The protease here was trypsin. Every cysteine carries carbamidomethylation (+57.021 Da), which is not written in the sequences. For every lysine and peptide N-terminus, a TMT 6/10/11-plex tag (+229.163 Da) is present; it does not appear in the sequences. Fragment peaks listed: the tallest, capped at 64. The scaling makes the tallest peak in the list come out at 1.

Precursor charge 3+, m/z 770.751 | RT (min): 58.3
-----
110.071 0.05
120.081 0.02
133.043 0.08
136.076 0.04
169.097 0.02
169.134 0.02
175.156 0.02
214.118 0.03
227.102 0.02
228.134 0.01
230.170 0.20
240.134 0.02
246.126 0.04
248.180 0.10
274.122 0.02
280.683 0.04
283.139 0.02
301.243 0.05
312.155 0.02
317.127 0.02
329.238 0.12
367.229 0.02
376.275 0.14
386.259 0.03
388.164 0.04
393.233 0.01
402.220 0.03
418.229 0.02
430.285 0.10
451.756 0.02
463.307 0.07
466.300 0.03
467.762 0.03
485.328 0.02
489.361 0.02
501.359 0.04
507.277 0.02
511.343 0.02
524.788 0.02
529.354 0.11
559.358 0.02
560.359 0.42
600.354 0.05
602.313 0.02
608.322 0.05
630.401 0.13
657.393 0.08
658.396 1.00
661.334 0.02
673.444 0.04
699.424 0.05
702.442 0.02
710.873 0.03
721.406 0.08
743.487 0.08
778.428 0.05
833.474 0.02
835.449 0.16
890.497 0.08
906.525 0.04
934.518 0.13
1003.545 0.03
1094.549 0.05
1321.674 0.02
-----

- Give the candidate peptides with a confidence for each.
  {"YNTLGGVCLNVGCIPSK": 0.99}

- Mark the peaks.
  imm(C(cam)) 133.043; imm(Y) 136.076; GGV internal 214.118; LGG internal 228.134; tag ion 230.170; y3²⁺ 280.683; GVC internal 317.127; y1 376.275; CLN internal 388.164; b1 393.233; y2 463.307; b2 507.277; y3 560.359; b3 608.322; y4 673.444; b4 721.406; b5 778.428; y5 833.474; b6 835.449; y6 890.497; a7 906.525; b7 934.518; b8 1094.549; b10 1321.674

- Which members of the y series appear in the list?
  y1, y2, y3, y4, y5 and y6.